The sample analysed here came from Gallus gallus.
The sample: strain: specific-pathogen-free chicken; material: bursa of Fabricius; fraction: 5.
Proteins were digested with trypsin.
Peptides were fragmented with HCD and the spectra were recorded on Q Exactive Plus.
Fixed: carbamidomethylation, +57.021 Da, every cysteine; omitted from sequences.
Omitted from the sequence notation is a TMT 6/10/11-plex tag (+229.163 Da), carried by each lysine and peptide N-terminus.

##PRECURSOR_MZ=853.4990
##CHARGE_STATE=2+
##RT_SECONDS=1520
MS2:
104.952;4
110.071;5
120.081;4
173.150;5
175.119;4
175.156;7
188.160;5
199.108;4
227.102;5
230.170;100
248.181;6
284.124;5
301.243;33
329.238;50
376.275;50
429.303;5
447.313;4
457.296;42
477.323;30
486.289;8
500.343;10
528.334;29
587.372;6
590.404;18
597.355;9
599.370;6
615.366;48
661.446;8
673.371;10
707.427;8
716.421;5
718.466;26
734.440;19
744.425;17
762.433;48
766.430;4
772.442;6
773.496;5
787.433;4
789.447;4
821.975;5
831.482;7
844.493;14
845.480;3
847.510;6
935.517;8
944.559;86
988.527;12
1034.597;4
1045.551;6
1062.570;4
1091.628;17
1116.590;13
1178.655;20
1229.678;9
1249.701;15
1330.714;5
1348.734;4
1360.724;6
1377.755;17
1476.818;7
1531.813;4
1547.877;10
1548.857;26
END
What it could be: {"VQASFPEGALTK": "high, 99%"}
Molecular formula: C72[13C]8H130N16[15N]2O22
Precursor mass error: +1.1 ppm
Intensity explained: 81%
Bonds covered: 11 of 11
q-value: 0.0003
Source protein: Ankyrin 3 (ANK3, A0A8V0YBQ9)
Position in protein: 1151-1162
Precursor neutral mass: 1704.983 Da
Peaks accounted for: y1 376.275, y2 477.323, y3 590.404, y4 661.446, y5 718.466, y6 847.510, y7 944.559, y8 1091.628, y9 1178.655, y10 1249.701, y11 1377.755, b1 329.238, b2 457.296, b3 528.334, b4 615.366, b5 762.433, b7 988.527, b8 1045.551, b9 1116.590, b10 1229.678, b11 1330.714, y11-NH3 1360.724, b4-H2O 597.355, b5-H2O 744.425, a1 301.243, a2 429.303, a3 500.343, a4 587.372, a5 734.440, prec-H2O^2 844.493, internal PE-CO 199.108, internal PE 227.102, internal PEG 284.124, immonium F 120.081, cleaved tag 230.170